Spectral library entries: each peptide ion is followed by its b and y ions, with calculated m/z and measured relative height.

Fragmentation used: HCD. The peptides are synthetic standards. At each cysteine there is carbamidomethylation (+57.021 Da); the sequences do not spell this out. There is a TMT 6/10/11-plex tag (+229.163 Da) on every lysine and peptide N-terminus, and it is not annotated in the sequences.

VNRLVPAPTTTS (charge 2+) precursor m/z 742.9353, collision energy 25
(207.098 7) [y2]
(308.145 5) [y3]
(329.239 7) [b1]
(454.798 3) [b6++]
(490.316 20) [b7++]
(506.246 42) [y5]
(538.843 9) [b8++]
(577.283 3) [y6]
(589.366 23) [b9++]
(599.383 3) [b3]
(639.890 58) [b10++]
(674.336 55) [y7]
(690.414 100) [b11++]
(773.404 5) [y8]
(811.535 60) [b5]
(908.588 1) [b6]
(979.625 27) [b7]
(1156.632 4) [y11]
(1177.725 5) [b9]
(1278.773 3) [b10]

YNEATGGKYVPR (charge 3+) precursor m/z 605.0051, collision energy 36
(175.119 55) [y1]
(272.172 80) [y2]
(371.240 15) [y3]
(393.234 45) [b1]
(446.284 5) [y5++]
(474.795 9) [y6++]
(503.306 25) [y7++]
(507.276 35) [b2]
(534.303 13) [y4]
(553.830 23) [y8++]
(589.348 96) [y9++]
(636.319 76) [b3]
(640.356 92) [b8++]
(653.869 20) [y10++]
(707.356 34) [b4]
(710.891 60) [y11++]
(721.888 100) [b9++]
(771.422 70) [b10++]
(808.404 11) [b5]
(819.948 37) [b11++]
(865.425 4) [b6]
(922.447 3) [b7]
(948.583 2) [y6]
(1005.604 6) [y7]
(1106.652 6) [y8]
(1177.689 3) [y9]

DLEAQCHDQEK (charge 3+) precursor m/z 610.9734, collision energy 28
(345.197 16) [b1]
(376.276 44) [y1]
(443.235 41) [y5++]
(458.281 13) [b2]
(505.318 40) [y2]
(523.250 19) [y6++]
(542.258 14) [b7++]
(587.324 63) [b3]
(599.772 65) [b8++]
(622.798 12) [y8++]
(633.377 68) [y3]
(658.361 48) [b4]
(663.801 19) [b9++]
(687.319 2) [y9++]
(728.322 13) [b10++]
(743.862 8) [y10++]
(748.404 100) [y4]
(786.419 75) [b5]
(885.463 30) [y5]
(946.450 50) [b6]
(1045.493 10) [y6]
(1083.509 2) [b7]
(1173.552 2) [y7]
(1198.536 5) [b8]
(1244.589 2) [y8]

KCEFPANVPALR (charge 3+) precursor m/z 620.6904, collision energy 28
(175.119 61) [y1]
(294.218 10) [b1++]
(374.233 8) [b2++]
(419.251 13) [y8++]
(438.754 87) [b3++]
(456.293 34) [y4]
(512.289 100) [b4++]
(555.361 8) [y5]
(560.815 12) [b5++]
(596.333 26) [b6++]
(653.355 74) [b7++]
(669.404 16) [y6]
(702.889 48) [b8++]
(740.441 13) [y7]
(786.934 20) [b10++]
(837.494 57) [y8]
(843.476 9) [b11++]
(876.501 5) [b3]
(984.562 15) [y9]
(1023.570 8) [b4]

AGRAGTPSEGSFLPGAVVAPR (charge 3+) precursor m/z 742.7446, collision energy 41
(120.081 41) [imm(F)]
(172.108 4) [y3++]
(175.119 14) [y1]
(257.669 5) [b3++]
(272.172 23) [y2]
(301.207 4) [b1]
(321.698 2) [b5++]
(343.209 13) [y3]
(358.229 10) [b2]
(372.222 3) [b6++]
(383.732 8) [y8++]
(420.748 2) [b7++]
(442.277 19) [y4]
(464.264 4) [b8++]
(514.330 1) [b3]
(528.785 16) [b9++]
(541.346 9) [y5]
(557.296 21) [b10++]
(600.812 54) [b11++]
(612.383 8) [y6]
(669.404 31) [y7]
(674.346 37) [b12++]
(730.888 24) [b13++]
(743.436 9) [b6]
(766.457 100) [y8]
(807.925 9) [b15++]
(843.444 5) [b16++]
(879.541 11) [y9]
(892.978 1) [b17++]
(1026.609 4) [y10]
(1056.564 2) [b9]
(1113.641 3) [y11]
(1170.663 6) [y12]
(1200.617 5) [b11]
(1347.685 3) [b12]
(1386.738 2) [y14]
(1460.770 1) [b13]
(1483.790 2) [y15]

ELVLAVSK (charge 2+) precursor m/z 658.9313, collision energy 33
(359.213 85) [b1]
(376.276 51) [y1]
(463.308 49) [y2]
(472.297 85) [b2]
(562.376 26) [y3]
(571.365 97) [b3]
(633.413 88) [y4]
(684.449 94) [b4]
(746.497 100) [y5]
(755.486 19) [b5]
(845.566 54) [y6]
(854.555 27) [b6]
(941.587 9) [b7]
(958.650 38) [y7]

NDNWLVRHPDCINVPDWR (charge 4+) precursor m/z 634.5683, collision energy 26
(175.119 2) [y1]
(336.677 3) [y5++]
(361.198 56) [y2]
(459.240 4) [b2]
(476.225 2) [y3]
(492.923 11) [b10+++]
(546.267 28) [b11+++]
(564.312 5) [b7++]
(573.283 75) [b3]
(583.961 16) [b12+++]
(621.976 100) [b13+++]
(632.841 32) [b8++]
(636.296 7) [y10++]
(654.998 32) [y15+++]
(672.346 8) [y5]
(693.011 1) [y16+++]
(725.692 12) [b16+++]
(738.881 7) [b10++]
(759.362 4) [b4]
(782.875 2) [y12++]
(786.389 19) [y6]
(818.896 12) [b11++]
(832.410 6) [y13++]
(875.438 7) [b12++]
(888.952 3) [y14++]
(899.473 2) [y7]
(932.460 18) [b13++]
(981.991 6) [y15++]

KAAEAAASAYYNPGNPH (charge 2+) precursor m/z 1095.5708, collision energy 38
(156.077 60) [y1]
(253.130 100) [y2]
(367.172 6) [y3]
(424.194 5) [y4]
(521.247 45) [y5]
(579.848 41) [b8++]
(587.428 32) [b1]
(615.366 48) [b9++]
(635.290 4) [y6]
(658.465 17) [b2]
(696.898 28) [b10++]
(729.502 14) [b3]
(778.430 7) [b11++]
(835.451 13) [b12++]
(858.545 31) [b4]
(912.488 1) [b14++]
(929.582 26) [b5]
(961.416 1) [y8]
(1000.619 28) [b6]
(1071.656 21) [b7]
(1158.688 20) [b8]
(1229.725 23) [b9]
(1392.789 16) [b10]
(1555.852 5) [b11]
(1669.895 13) [b12]
(1938.012 1) [b15]